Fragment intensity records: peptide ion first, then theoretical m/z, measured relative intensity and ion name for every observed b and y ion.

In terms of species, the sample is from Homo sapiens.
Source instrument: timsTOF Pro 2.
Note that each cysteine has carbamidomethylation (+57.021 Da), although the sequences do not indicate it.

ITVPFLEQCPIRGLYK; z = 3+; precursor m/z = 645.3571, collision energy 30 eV
MZ 480.282 INT 343 <y4>
MZ 632.329 INT 310 <y10²⁺>
MZ 636.383 INT 151 <y5>
MZ 688.871 INT 252 <y11²⁺>
MZ 749.467 INT 282 <y6>
MZ 762.406 INT 740 <y12²⁺>
MZ 810.932 INT 999 <y13²⁺>
MZ 812.948 INT 235 <b14²⁺>
MZ 846.520 INT 293 <y7>
MZ 860.466 INT 353 <y14²⁺>
MZ 910.990 INT 336 <y15²⁺>
MZ 1006.550 INT 303 <y8>
MZ 1134.609 INT 323 <y9>
MZ 1376.735 INT 148 <y11>

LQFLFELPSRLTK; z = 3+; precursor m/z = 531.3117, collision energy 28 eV
MZ 242.150 INT 539 <b2>
MZ 351.219 INT 999 <y6²⁺>
MZ 389.218 INT 932 <b3>
MZ 472.282 INT 711 <y8²⁺>
MZ 502.302 INT 423 <b4>
MZ 517.346 INT 779 <y4>
MZ 545.816 INT 925 <y9²⁺>
MZ 602.358 INT 815 <y10²⁺>
MZ 616.345 INT 288 <b10²⁺>
MZ 675.893 INT 784 <y11²⁺>
MZ 701.430 INT 643 <y6>
MZ 739.922 INT 791 <y12²⁺>
MZ 778.413 INT 846 <b6>
MZ 814.515 INT 600 <y7>
MZ 943.557 INT 736 <y8>
MZ 1090.625 INT 417 <y9>
MZ 1231.683 INT 123 <b10>

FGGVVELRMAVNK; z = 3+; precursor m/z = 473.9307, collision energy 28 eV
MZ 261.156 INT 645 <y2>
MZ 262.119 INT 662 <b3>
MZ 530.303 INT 505 <y9²⁺>
MZ 562.302 INT 477 <y5>
MZ 579.837 INT 505 <y10²⁺>
MZ 608.348 INT 696 <y11²⁺>
MZ 636.858 INT 999 <y12²⁺>
MZ 637.340 INT 309 <b12²⁺>
MZ 831.487 INT 247 <y7>
MZ 960.530 INT 522 <y8>
MZ 1059.598 INT 460 <y9>
MZ 1158.666 INT 561 <y10>

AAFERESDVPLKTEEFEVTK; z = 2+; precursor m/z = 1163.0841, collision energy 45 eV
MZ 419.193 INT 99 <b4>
MZ 881.425 INT 637 <y7>
MZ 906.395 INT 999 <b8>
MZ 1005.464 INT 878 <b9>
MZ 1419.773 INT 692 <y12>

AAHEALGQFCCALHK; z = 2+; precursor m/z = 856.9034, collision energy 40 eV
MZ 280.140 INT 674 <b3>
MZ 284.172 INT 889 <y2>
MZ 397.256 INT 779 <y3>
MZ 409.183 INT 582 <b4>
MZ 468.293 INT 521 <y4>
MZ 480.220 INT 552 <b5>
MZ 593.304 INT 539 <b6>
MZ 628.324 INT 999 <y5>
MZ 650.326 INT 570 <b7>
MZ 778.384 INT 233 <b8>
MZ 788.354 INT 257 <y6>
MZ 925.453 INT 276 <b9>
MZ 935.423 INT 80 <y7>
MZ 1063.481 INT 699 <y8>
MZ 1085.483 INT 264 <b10>
MZ 1120.503 INT 564 <y9>
MZ 1233.587 INT 319 <y10>
MZ 1304.624 INT 165 <y11>
MZ 1429.635 INT 325 <b13>
MZ 1433.666 INT 153 <y12>

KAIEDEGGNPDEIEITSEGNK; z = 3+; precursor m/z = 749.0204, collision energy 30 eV
MZ 374.695 INT 700 <y7²⁺>
MZ 439.217 INT 612 <y8²⁺>
MZ 447.220 INT 387 <y4>
MZ 506.241 INT 725 <b10²⁺>
MZ 534.252 INT 568 <y5>
MZ 563.754 INT 568 <b11²⁺>
MZ 628.276 INT 651 <b12²⁺>
MZ 635.299 INT 578 <y6>
MZ 666.320 INT 372 <y12²⁺>
MZ 684.818 INT 598 <b13²⁺>
MZ 686.336 INT 264 <b6>
MZ 723.341 INT 999 <y13²⁺>
MZ 743.357 INT 495 <b7>
MZ 748.384 INT 514 <y7>
MZ 749.339 INT 955 <b14²⁺>
MZ 800.378 INT 495 <b8>
MZ 805.881 INT 431 <b15²⁺>
MZ 856.405 INT 279 <b16²⁺>
MZ 877.426 INT 700 <y8>
MZ 914.421 INT 411 <b9>
MZ 990.510 INT 495 <y9>
MZ 1011.474 INT 260 <b10>
MZ 1049.974 INT 519 <b20²⁺>
MZ 1126.501 INT 309 <b11>
MZ 1255.544 INT 534 <b12>
MZ 1368.628 INT 313 <b13>

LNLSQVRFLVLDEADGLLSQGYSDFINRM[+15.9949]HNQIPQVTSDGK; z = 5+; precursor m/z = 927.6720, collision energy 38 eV
MZ 341.218 INT 753 <b3>
MZ 406.193 INT 426 <y4>
MZ 428.250 INT 535 <b4>
MZ 479.777 INT 802 <b8²⁺>
MZ 536.319 INT 999 <b9²⁺>
MZ 556.309 INT 431 <b5>
MZ 585.853 INT 655 <b10²⁺>
MZ 642.395 INT 655 <b11²⁺>
MZ 655.377 INT 502 <b6>
MZ 699.909 INT 655 <b12²⁺>
MZ 764.430 INT 175 <b13²⁺>
MZ 799.949 INT 672 <b14²⁺>
MZ 811.478 INT 339 <b7>
MZ 831.421 INT 295 <y8>
MZ 857.462 INT 568 <b15²⁺>
MZ 885.973 INT 682 <b16²⁺>
MZ 927.468 INT 939 <y16²⁺>
MZ 942.515 INT 573 <b17²⁺>
MZ 958.547 INT 393 <b8>
MZ 999.057 INT 639 <b18²⁺>
MZ 1042.573 INT 666 <b19²⁺>
MZ 1058.516 INT 464 <y18²⁺>
MZ 1071.631 INT 311 <b9>
MZ 1106.602 INT 371 <b20²⁺>
MZ 1170.699 INT 147 <b10>
MZ 1186.606 INT 562 <y11>
MZ 1283.783 INT 399 <b11>
MZ 1319.619 INT 786 <y23²⁺>

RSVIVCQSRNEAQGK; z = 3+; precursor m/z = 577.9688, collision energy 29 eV
MZ 403.230 INT 699 <y4>
MZ 555.361 INT 531 <b5>
MZ 665.338 INT 831 <b11²⁺>
MZ 700.857 INT 915 <b12²⁺>
MZ 764.886 INT 740 <b13²⁺>
MZ 793.397 INT 524 <b14²⁺>
MZ 802.417 INT 845 <y7>
MZ 889.449 INT 999 <y8>

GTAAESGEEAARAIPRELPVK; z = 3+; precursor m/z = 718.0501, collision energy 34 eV
MZ 585.361 INT 219 <y5>
MZ 818.462 INT 317 <y15²⁺>
MZ 838.515 INT 192 <y7>
MZ 861.979 INT 450 <y16²⁺>
MZ 953.984 INT 539 <b19²⁺>
MZ 962.018 INT 999 <y18²⁺>
MZ 997.537 INT 500 <y19²⁺>
MZ 1003.519 INT 415 <b20²⁺>
MZ 1201.544 INT 464 <b13>

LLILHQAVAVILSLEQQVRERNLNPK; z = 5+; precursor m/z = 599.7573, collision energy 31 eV
MZ 244.166 INT 587 <y2>
MZ 563.328 INT 697 <y9²⁺>
MZ 590.402 INT 447 <b5>
MZ 691.387 INT 534 <y11²⁺>
MZ 718.461 INT 424 <b6>
MZ 755.908 INT 354 <y12²⁺>
MZ 789.498 INT 383 <b7>
MZ 812.450 INT 401 <y13²⁺>
MZ 855.966 INT 883 <y14²⁺>
MZ 888.567 INT 128 <b8>
MZ 912.508 INT 64 <y15²⁺>
MZ 959.604 INT 174 <b9>
MZ 969.050 INT 999 <y16²⁺>
MZ 1018.584 INT 627 <y17²⁺>
MZ 1058.672 INT 859 <b10>

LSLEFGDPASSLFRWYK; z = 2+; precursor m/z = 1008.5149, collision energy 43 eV
MZ 310.176 INT 631 <y2>
MZ 443.250 INT 957 <b4>
MZ 496.255 INT 873 <y3>
MZ 590.318 INT 999 <b5>
MZ 647.340 INT 610 <b6>
MZ 652.357 INT 505 <y4>
MZ 762.367 INT 915 <b7>
MZ 799.425 INT 988 <y5>
MZ 1157.610 INT 589 <y9>
MZ 1254.663 INT 368 <y10>
MZ 1364.673 INT 252 <b13>
MZ 1369.690 INT 463 <y11>
MZ 1426.711 INT 505 <y12>
MZ 1520.774 INT 620 <b14>

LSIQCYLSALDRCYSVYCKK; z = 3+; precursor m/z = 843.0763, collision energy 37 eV
MZ 201.123 INT 354 <b2>
MZ 442.266 INT 211 <b4>
MZ 598.302 INT 295 <y4>
MZ 602.297 INT 342 <b5>
MZ 632.302 INT 406 <y9²⁺>
MZ 697.370 INT 342 <y5>
MZ 765.360 INT 179 <b6>
MZ 781.876 INT 470 <y12²⁺>
MZ 784.402 INT 529 <y6>
MZ 825.392 INT 999 <y13²⁺>
MZ 878.444 INT 358 <b7>
MZ 881.934 INT 155 <y14²⁺>
MZ 915.929 INT 390 <b15²⁺>
MZ 947.466 INT 211 <y7>
MZ 963.466 INT 490 <y15²⁺>
MZ 965.476 INT 470 <b8>
MZ 1043.481 INT 430 <y16²⁺>
MZ 1107.496 INT 374 <y8>
MZ 1107.511 INT 689 <y17²⁺>
MZ 1164.053 INT 458 <y18²⁺>
MZ 1207.569 INT 283 <y19²⁺>
MZ 1649.777 INT 44 <y13>